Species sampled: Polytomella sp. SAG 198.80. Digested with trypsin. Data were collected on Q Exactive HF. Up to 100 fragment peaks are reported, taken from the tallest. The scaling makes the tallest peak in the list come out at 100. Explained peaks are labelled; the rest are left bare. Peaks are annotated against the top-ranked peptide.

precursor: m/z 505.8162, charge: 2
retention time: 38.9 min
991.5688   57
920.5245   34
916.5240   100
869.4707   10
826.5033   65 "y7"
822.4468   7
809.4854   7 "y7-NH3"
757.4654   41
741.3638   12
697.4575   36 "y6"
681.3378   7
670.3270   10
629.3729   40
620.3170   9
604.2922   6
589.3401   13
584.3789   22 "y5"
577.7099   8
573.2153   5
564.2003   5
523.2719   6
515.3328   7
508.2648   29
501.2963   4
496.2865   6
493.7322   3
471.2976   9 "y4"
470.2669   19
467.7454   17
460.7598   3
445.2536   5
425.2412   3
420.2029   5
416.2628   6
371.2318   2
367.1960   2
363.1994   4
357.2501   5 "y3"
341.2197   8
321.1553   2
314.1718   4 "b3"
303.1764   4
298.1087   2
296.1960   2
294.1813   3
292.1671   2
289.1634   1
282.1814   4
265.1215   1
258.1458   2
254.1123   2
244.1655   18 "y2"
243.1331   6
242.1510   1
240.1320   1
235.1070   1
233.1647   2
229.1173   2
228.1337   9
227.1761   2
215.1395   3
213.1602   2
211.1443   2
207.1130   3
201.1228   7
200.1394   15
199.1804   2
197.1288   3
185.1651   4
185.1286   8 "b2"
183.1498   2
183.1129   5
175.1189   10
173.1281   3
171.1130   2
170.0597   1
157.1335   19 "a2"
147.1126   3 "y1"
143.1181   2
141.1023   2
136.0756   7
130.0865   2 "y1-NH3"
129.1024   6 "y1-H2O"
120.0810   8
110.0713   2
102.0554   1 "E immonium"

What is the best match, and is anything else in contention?
ALELLNLPK
Posterior probability: 99%
Runners-up: none close
Apparently also in the isolation window: NLLSVAYKNVIGAR, 3+, precursor 506.63. Ions: y1 175.1189, b2 228.1337, y3 303.1764, b3 341.2197, y4 416.2628, y5 515.3328, y6 629.3729, y7 757.4654, y9 991.5688